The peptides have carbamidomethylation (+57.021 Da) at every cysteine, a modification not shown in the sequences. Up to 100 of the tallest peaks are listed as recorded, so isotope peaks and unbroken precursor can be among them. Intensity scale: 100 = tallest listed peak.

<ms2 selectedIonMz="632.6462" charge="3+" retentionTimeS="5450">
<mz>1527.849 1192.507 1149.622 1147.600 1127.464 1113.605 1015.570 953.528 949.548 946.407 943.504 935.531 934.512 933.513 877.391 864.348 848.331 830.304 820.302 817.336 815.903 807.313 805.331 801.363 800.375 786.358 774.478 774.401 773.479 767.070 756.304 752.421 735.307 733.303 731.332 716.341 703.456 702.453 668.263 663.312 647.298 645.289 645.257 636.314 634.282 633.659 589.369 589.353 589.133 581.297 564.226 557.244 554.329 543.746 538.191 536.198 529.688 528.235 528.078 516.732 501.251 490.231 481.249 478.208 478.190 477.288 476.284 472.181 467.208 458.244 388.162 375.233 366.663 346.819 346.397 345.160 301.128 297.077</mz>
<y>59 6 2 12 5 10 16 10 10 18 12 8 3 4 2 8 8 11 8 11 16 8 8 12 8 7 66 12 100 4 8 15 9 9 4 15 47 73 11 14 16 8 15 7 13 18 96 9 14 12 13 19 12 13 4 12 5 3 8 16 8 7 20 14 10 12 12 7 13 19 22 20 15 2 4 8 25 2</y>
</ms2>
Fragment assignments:
301.13: b2
345.16: internal CAI
375.23: y3
388.16: b3
458.24: internal CAIL
467.21: b4-H2O
476.28: y4
538.19: internal YDVC
589.37: y5
702.45: y6
703.46: y6 isotope
773.48: y7
774.48: y7 isotope
864.35: b7
933.51: y8
934.51: y8 isotope
946.41: b8-NH3
1015.57: y9-NH3
1147.60: y10
Putative peptide: NWSPTYDVCAILTSIR, 99%
Modified residues: only the fixed ones
Explained intensity: 47%
Bond coverage: 10 of 15
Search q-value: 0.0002
Measured neutral mass: 1894.917 Da
Order not shown by the fragments: N1-W2, P4-Y6, S14-R16

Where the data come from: This sample is of Adineta vaga origin. Conditions of this sample: material: whole animal soluble protein extract. The digesting enzyme was trypsin. The instrument in this experiment was timsTOF Pro.